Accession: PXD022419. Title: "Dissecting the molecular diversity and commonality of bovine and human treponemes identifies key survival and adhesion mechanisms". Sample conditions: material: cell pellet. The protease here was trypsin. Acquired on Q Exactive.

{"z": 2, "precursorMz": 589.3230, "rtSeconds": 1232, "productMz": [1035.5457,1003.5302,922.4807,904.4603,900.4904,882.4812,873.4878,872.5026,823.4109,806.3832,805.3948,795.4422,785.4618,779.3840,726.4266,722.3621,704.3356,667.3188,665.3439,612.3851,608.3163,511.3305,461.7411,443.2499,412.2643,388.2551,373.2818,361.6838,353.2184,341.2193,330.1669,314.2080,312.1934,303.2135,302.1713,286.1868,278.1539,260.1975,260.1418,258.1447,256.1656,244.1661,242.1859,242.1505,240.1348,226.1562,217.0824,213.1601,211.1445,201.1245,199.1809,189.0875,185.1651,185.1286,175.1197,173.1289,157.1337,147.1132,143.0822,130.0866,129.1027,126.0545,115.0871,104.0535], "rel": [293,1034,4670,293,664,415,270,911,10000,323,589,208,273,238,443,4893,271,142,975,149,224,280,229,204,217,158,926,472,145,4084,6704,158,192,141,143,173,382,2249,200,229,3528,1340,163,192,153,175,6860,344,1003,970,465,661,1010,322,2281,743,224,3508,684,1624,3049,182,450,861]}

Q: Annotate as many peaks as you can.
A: 175.1197 is y_1, 303.2135 is y_2, 608.3163 is y_5, 665.3439 is y_6, 722.3621 is y_7, 361.6838 is y_7++, 823.4109 is y_8, 922.4807 is y_9, 461.7411 is y_9++, 1035.5457 is y_10, 143.0822 is b_2, 256.1656 is b_3, 1003.5302 is b_11, 286.1868 is y_2-NH3, 805.3948 is y_8-H2O, 806.3832 is y_8-NH3, 904.4603 is y_9-H2O, 115.0871 is a_2, 157.1337 is internal AI-CO, 173.1289 is internal VT-CO, 185.1286 is internal AI, 185.1651 is internal IV-CO, 201.1245 is internal VT, 213.1601 is internal IV, 240.1348 is internal VTG-H2O, 258.1447 is internal VTG, 260.1418 is internal MK, 314.2080 is internal IVT, 104.0535 is imm(M)

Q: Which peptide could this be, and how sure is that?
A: AAIVTGGSSMKR
How sure: 99%
Alternative assignments: none

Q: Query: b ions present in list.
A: b2, b3 and b11.

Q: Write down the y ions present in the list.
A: y1, y2, y5, y6, y7, y8, y9 and y10.

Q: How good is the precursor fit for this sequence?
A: Error +2.5 ppm vs. calculated m/z 589.3215.